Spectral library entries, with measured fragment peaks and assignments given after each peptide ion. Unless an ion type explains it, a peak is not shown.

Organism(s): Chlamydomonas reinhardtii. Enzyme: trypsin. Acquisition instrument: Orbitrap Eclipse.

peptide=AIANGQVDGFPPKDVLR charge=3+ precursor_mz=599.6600
157.133 758 a2
175.119 120 y1
185.128 372 b2
300.132 85 internal NGQ
412.753 254 y7²⁺
514.797 95 y9²⁺
572.312 140 y10²⁺
621.845 239 y11²⁺
714.387 213 y13²⁺
771.407 394 y14²⁺
806.925 999 y15²⁺
824.499 576 y7
1028.589 243 y9
1143.614 216 y10
Probability correct: 0.99

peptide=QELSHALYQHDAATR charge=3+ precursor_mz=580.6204
175.119 34 y1
225.098 15 internal SH
230.114 28 a2
240.098 17 b2-H2O
241.082 18 b2-NH3
258.108 32 b2
289.140 17 b5-H2O²⁺
296.135 15 internal SHA
324.658 29 b6-H2O²⁺
335.667 100 y6²⁺
347.203 18 y3
371.192 18 b3
381.200 24 b7-H2O²⁺
391.183 23 y7-NH3²⁺
418.241 72 y4
462.732 20 b8-H2O²⁺
481.227 48 y8²⁺
533.267 128 y5
573.288 53 y10²⁺
574.616 473 parent-H2O³⁺
574.947 999 parent-NH3³⁺
578.257 19 b5-NH3
604.301 15 b10²⁺
641.817 61 y11²⁺
648.311 31 b6-H2O
649.294 27 b6-NH3
653.297 23 y6-NH3
670.326 118 y6
685.333 84 y12²⁺
741.876 61 y13²⁺
742.377 73 y13²⁺ 13C
762.377 47 b7-NH3
781.359 15 y7-NH3
798.386 42 y7
806.395 29 y14²⁺
925.443 30 b8-NH3
942.469 18 b8
961.448 60 y8
1074.532 29 y9
1145.566 16 y10
Probability correct: 0.99